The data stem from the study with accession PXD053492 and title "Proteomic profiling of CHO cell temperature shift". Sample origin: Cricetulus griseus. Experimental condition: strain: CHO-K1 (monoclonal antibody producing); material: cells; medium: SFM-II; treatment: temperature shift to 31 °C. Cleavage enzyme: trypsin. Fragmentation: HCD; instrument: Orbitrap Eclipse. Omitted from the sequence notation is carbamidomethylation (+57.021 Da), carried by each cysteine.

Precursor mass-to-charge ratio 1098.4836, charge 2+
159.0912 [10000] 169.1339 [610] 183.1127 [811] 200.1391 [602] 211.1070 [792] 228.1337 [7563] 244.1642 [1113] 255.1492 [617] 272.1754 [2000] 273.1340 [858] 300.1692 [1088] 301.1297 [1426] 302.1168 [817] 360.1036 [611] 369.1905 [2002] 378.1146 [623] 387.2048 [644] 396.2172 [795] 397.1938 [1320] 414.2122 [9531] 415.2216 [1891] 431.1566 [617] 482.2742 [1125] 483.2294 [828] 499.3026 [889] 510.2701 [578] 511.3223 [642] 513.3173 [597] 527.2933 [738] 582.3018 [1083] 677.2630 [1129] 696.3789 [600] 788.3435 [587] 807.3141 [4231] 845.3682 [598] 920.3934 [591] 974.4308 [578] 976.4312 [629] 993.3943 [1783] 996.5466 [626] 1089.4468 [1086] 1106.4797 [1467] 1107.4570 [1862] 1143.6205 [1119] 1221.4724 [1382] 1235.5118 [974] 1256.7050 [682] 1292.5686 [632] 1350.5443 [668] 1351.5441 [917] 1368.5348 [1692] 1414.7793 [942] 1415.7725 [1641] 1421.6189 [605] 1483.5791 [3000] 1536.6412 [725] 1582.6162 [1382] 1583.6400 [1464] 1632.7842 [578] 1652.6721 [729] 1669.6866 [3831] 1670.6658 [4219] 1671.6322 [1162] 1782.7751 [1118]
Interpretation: LNWLSVDFNNWKDWEDD
Probability: 99%
Modifications: none
Monoisotopic mass: 2194.9596 Da
Precursor mass error: -3.2 ppm
Matched intensity: 70%
Bond coverage: 12 of 16
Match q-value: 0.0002
Order not fixed by the main ion series: L1-N2, K12-D13, E15-D17
Fragment matches:
159.0912 [10000] [Imm-W] 169.1339 [610] [none] 183.1127 [811] [none] 200.1391 [602] [a2] 211.1070 [792] [b2-NH3] 228.1337 [7563] [b2] 244.1642 [1113] [none] 255.1492 [617] [none] 272.1754 [2000] [internal WL-CO] 273.1340 [858] [internal NW-CO] 300.1692 [1088] [internal WL] 301.1297 [1426] [internal NW] 302.1168 [817] [none] 360.1036 [611] [y3-H2O] 369.1905 [2002] [internal WLS-H2O] 378.1146 [623] [y3] 387.2048 [644] [internal WLS] 396.2172 [795] [none] 397.1938 [1320] [b3-NH3] 414.2122 [9531] [b3] 415.2216 [1891] [internal LSVD] 431.1566 [617] [internal DWE] 482.2742 [1125] [none] 483.2294 [828] [none] 499.3026 [889] [a4] 510.2701 [578] [b4-NH3] 511.3223 [642] [none] 513.3173 [597] [none] 527.2933 [738] [b4] 582.3018 [1083] [none] 677.2630 [1129] [none] 696.3789 [600] [b6-NH3] 788.3435 [587] [none] 807.3141 [4231] [y6] 845.3682 [598] [none] 920.3934 [591] [none] 974.4308 [578] [none] 976.4312 [629] [none] 993.3943 [1783] [y7] 996.5466 [626] [none] 1089.4468 [1086] [y8-H2O] 1106.4797 [1467] [none] 1107.4570 [1862] [y8] 1143.6205 [1119] [none] 1221.4724 [1382] [y9] 1235.5118 [974] [none] 1256.7050 [682] [none] 1292.5686 [632] [none] 1350.5443 [668] [y10-H2O] 1351.5441 [917] [y10-NH3] 1368.5348 [1692] [y10] 1414.7793 [942] [none] 1415.7725 [1641] [none] 1421.6189 [605] [none] 1483.5791 [3000] [y11] 1536.6412 [725] [none] 1582.6162 [1382] [y12] 1583.6400 [1464] [none] 1632.7842 [578] [b13] 1652.6721 [729] [y13-NH3] 1669.6866 [3831] [y13] 1670.6658 [4219] [none] 1671.6322 [1162] [none] 1782.7751 [1118] [y14]